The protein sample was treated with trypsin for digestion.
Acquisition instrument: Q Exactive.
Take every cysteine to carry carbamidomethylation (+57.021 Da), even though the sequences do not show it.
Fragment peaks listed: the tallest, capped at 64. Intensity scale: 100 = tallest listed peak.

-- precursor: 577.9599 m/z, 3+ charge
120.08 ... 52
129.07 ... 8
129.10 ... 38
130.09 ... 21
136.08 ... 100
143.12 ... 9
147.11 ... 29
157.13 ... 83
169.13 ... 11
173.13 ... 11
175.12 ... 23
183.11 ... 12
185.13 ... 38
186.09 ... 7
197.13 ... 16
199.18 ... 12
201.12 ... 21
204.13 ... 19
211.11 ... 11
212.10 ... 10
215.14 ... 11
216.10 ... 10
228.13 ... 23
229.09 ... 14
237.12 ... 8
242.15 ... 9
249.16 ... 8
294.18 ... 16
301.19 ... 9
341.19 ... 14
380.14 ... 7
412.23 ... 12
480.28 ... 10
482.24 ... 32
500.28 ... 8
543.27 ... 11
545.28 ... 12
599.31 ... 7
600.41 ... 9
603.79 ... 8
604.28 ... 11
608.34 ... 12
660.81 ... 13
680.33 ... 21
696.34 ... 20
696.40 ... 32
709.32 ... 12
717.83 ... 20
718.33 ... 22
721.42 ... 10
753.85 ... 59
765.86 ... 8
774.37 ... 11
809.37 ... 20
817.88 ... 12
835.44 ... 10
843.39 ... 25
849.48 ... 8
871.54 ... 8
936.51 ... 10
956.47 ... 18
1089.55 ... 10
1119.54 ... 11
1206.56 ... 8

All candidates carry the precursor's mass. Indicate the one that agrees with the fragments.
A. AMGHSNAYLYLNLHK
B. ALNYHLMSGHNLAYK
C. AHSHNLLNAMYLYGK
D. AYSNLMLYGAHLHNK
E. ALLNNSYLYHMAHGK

Option E. Matching the b and y ions to the spectrum gives 1 for A, 4 for B, 4 for C, 1 for D and 15 for E.

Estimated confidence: very strong, 99%
Peak assignments:
129.10: y1-H2O
130.09: y1-NH3
136.08: Imm-Y
147.11: y1
157.13: a2
185.13: b2
204.13: y2
228.13: int. LN
229.09: int. NN
341.19: y3
412.23: y4
543.27: y5
603.79: y10++
604.28: y10++ iso1
680.33: y6
696.34: b12++
709.32: y12-NH3++
717.83: y12++
718.33: y12++ iso1
765.86: y13-NH3++
774.37: y13++
843.39: y7
956.47: y8
1119.54: y9
1206.56: y10